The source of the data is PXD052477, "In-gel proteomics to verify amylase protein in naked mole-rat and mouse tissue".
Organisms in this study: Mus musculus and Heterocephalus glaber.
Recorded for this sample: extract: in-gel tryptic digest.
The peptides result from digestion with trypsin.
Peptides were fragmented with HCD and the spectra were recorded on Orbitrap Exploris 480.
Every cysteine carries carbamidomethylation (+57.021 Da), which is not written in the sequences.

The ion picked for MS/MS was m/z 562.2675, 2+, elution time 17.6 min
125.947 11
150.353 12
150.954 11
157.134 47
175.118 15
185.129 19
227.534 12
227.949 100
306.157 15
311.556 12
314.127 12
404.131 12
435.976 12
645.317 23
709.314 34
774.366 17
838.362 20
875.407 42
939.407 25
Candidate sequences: {"ALTEM(+15.99)QQMR": 0.75, "ALTEMQQM(+15.99)R": 0.20}
Measured neutral mass: 1122.520 Da
Fragment assignments for the first candidate: y1 175.118; y2 306.157; y5 709.314; y6 838.362; y7 939.407; b2 185.129; y5-CH4SO 645.317; y7-CH4SO 875.407; a2 157.134